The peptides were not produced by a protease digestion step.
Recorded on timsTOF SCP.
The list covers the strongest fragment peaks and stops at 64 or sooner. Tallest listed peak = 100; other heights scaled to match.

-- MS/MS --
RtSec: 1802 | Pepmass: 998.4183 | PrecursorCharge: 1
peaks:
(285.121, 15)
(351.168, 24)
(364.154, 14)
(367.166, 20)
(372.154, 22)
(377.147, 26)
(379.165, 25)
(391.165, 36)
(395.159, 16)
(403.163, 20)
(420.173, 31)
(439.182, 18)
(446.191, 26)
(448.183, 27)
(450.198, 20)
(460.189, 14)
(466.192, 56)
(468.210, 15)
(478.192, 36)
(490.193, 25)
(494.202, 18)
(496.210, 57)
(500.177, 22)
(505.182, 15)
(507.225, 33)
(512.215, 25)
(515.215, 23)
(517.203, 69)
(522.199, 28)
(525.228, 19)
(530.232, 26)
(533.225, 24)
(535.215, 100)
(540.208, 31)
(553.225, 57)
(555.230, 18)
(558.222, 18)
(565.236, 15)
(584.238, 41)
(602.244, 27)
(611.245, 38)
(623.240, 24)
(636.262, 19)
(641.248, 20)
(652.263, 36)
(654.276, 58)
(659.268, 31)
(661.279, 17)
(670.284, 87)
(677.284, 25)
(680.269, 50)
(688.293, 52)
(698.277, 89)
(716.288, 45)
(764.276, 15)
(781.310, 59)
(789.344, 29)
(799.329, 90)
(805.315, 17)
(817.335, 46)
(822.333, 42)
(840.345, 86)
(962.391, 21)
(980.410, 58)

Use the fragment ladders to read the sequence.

The precursor is at m/z 998.4183, its charge is 1+, and its neutral mass is 997.411 Da.

The y-ion series, read from the C-terminus, with a start of 19.018 (water plus a proton):
y ion 446.191: +427.173 = a gap (residues unknown)
y ion 533.225: +87.034 = S
y ion 677.284: +144.059 = a mass that would fit G + S
y ion 840.345: +163.061 = Y
From the last y ion to the whole peptide (MH+): 158.07 = a mass that would fit A + S, or G + T

b fragments, read from the N-terminus, starting with one proton (1.007):
b ion 379.165: +378.158 = a gap (residues unknown)
b ion 466.192: +87.027 = S
b ion 553.225: +87.033 = S
b ion 716.288: +163.063 = Y
b ion 817.335: +101.047 = T
Mass difference, last b ion to MH+ minus H2O: 163.07 = Y

Joining the ladders at b 379.165 and y 677.284: 57.02 = G

That gives <158.07>YGSSYTY; these steps do not settle the rest.

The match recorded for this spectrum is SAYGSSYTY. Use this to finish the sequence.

SA weighs 158.069, for the gap of 158.07.
Calculated mass 997.403 Da; observed 997.411 Da.

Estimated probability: 0.99
Explained peaks: y3 = 446.191, y4 = 533.225, y6 = 677.284, y7 = 840.345, b4 = 379.165, b5 = 466.192, b6 = 553.225, b7 = 716.288, b8 = 817.335, y4-H2O = 515.215, y5-H2O = 602.244, y6-H2O = 659.268, y7-H2O = 822.333, b5-H2O = 448.183, b6-H2O = 535.215, b7-H2O = 698.277, b8-H2O = 799.329, a4 = 351.168, a6 = 525.228, a7 = 688.293, a8 = 789.344, prec-H2O = 980.410, internal YGSS = 395.159, internal SSYT = 439.182